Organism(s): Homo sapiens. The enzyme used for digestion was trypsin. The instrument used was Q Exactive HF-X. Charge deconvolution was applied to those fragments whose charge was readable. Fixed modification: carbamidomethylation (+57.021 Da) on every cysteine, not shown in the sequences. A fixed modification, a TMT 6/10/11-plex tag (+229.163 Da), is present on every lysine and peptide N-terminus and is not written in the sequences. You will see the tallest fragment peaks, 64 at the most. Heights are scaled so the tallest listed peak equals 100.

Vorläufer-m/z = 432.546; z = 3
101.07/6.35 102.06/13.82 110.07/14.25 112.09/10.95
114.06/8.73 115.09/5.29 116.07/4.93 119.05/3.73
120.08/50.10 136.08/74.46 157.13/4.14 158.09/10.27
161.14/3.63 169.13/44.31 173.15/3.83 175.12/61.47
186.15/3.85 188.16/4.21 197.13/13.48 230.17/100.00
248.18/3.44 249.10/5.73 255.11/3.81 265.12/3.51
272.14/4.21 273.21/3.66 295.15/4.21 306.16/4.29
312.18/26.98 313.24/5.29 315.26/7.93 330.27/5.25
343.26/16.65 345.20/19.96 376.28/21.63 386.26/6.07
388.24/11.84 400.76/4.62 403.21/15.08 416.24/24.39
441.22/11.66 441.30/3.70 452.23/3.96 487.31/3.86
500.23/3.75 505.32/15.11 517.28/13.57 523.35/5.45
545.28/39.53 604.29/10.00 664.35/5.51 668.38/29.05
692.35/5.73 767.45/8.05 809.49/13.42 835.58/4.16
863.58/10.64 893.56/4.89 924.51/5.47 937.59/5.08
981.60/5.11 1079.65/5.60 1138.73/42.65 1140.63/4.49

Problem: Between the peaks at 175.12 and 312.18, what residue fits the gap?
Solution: The step is 137.06; histidine (H) has residue mass 137.06 and matches it.

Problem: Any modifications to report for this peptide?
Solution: No, none.

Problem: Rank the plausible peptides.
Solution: DAEFYEHR, probability 99%

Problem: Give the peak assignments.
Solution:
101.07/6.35[?] 102.06/13.82[Imm-E] 110.07/14.25[Imm-H] 112.09/10.95[Imm-R-NH3]
114.06/8.73[?] 115.09/5.29[?] 116.07/4.93[?] 119.05/3.73[?]
120.08/50.10[Imm-F] 136.08/74.46[Imm-Y] 157.13/4.14[?] 158.09/10.27[y1-NH3]
161.14/3.63[?] 169.13/44.31[?] 173.15/3.83[?] 175.12/61.47[y1]
186.15/3.85[?] 188.16/4.21[?] 197.13/13.48[?] 230.17/100.00[intact tag]
248.18/3.44[?] 249.10/5.73[?] 255.11/3.81[?] 265.12/3.51[?]
272.14/4.21[?] 273.21/3.66[?] 295.15/4.21[y2-NH3] 306.16/4.29[?]
312.18/26.98[y2] 313.24/5.29[?] 315.26/7.93[?] 330.27/5.25[?]
343.26/16.65[?] 345.20/19.96[b1] 376.28/21.63[?] 386.26/6.07[?]
388.24/11.84[a2] 400.76/4.62[?] 403.21/15.08[?] 416.24/24.39[b2]
441.22/11.66[y3] 441.30/3.70[?] 452.23/3.96[?] 487.31/3.86[?]
500.23/3.75[?] 505.32/15.11[?] 517.28/13.57[a3] 523.35/5.45[?]
545.28/39.53[b3] 604.29/10.00[y4] 664.35/5.51[a4] 668.38/29.05[?]
692.35/5.73[b4] 767.45/8.05[?] 809.49/13.42[?] 835.58/4.16[?]
863.58/10.64[?] 893.56/4.89[?] 924.51/5.47[?] 937.59/5.08[?]
981.60/5.11[?] 1079.65/5.60[?] 1138.73/42.65[?] 1140.63/4.49[?]

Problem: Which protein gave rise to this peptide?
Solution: Bifunctional 3'-phosphoadenosine 5'-phosphosulfate synthase 2 (PAPSS2, O95340), residues 330 to 337.

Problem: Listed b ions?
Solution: b1, b2, b3 and b4.

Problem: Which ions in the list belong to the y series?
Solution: y1, y2, y3 and y4.

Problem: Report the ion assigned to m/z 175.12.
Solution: m/z 175.12 represents y1, namely the last residue (R), charge 1+.